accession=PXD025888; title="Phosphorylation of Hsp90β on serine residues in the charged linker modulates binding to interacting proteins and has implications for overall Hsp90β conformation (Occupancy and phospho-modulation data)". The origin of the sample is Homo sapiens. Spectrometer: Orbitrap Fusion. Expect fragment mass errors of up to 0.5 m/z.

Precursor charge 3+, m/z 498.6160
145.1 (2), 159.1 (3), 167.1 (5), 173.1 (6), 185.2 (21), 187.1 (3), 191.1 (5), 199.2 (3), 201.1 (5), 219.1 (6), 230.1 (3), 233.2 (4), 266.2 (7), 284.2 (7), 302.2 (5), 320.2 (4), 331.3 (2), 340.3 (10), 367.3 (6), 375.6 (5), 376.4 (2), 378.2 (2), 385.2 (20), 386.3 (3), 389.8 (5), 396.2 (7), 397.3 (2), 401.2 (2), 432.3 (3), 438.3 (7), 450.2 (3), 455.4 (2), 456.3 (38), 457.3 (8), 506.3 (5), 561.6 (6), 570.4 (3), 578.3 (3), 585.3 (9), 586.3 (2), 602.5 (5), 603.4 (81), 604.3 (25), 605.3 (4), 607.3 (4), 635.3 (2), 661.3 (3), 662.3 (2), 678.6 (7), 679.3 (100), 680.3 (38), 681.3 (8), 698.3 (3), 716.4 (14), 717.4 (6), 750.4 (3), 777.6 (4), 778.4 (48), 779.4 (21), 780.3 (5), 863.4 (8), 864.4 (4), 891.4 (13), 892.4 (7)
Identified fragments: 185.2 (y1), 284.2 (y2), 385.2 (y3), 456.3 (y4), 603.4 (y5), 716.4 (y6), 230.1 (b2), 396.2 (b3), 679.3 (b6), 340.3 (b6 2+), 778.4 (b7), 389.8 (b7 2+), 891.4 (b8), 167.1 (y1-H2O), 266.2 (y2-H2O), 367.3 (y3-H2O), 438.3 (y4-H2O), 585.3 (y5-H2O), 378.2 (b3-H2O), 661.3 (b6-H2O), 386.3 (y3 isotope), 397.3 (b3 isotope), 457.3 (y4 isotope), 604.3 (y5 isotope), 680.3 (b6 isotope), 717.4 (y6 isotope), 779.4 (b7 isotope), 892.4 (b8 isotope)
Candidate: TQR(+10.01)PADVIFATVR(+10.01)
Confidence: 0.99
Competing matches: none close
Mods: a heavy SILAC label on R3 and a heavy SILAC label on R13; Molecular formula: C53[13C]12H108N12[15N]8O19; Intensity explained: 78%; Backbone bonds with an ion: 9 of 12; Protein: DNA replication licensing factor MCM7 (MCM7, P33993); Position in protein: 654-666; Taxon: Homo sapiens; Measured neutral mass: 1492.826 Da; Residues whose order the peaks leave open: T1-Q2, P4-D6